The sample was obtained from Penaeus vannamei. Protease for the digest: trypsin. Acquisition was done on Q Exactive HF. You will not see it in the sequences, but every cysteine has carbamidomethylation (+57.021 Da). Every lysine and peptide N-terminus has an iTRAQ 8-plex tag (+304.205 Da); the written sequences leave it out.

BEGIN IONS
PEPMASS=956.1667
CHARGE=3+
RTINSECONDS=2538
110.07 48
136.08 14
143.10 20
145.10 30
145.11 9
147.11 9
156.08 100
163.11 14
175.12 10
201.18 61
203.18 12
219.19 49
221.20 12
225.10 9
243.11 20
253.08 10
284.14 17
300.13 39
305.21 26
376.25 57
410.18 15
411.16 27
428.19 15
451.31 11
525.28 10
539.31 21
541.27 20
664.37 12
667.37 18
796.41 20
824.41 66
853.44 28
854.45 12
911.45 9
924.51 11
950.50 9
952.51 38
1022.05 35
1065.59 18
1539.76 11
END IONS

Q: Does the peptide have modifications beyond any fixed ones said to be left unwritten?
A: Negative.

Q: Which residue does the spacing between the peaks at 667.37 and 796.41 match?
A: The gap amounts to 129.04; the matching residue is glutamate (E) at residue mass 129.04.

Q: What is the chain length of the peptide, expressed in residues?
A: 20 residues in total.

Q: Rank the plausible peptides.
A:
1. AYQEGVITEEDAKPWLQGSH (prob. 99%)

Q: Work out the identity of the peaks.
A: imm H 110.07, imm Y 136.08, y1 156.08, y2-H2O 225.10, y2 243.11, internal PW 284.14, y3 300.13, b1 376.25, y4-H2O 410.18, y4-NH3 411.16, y4 428.19, internal PWLQ 525.28, b2 539.31, y5 541.27, y9++ 664.37, b3 667.37, b4 796.41, y7 824.41, b5 853.44, a6 924.51, precursor-NH3+++ 950.50, b6 952.51, b13++ 1022.05, b7 1065.59, b11 1539.76

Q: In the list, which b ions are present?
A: b1, b2, b3, b4, b5, b6, b7, b11 and b13.

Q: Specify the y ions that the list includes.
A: y1, y2, y3, y4, y5, y7 and y9.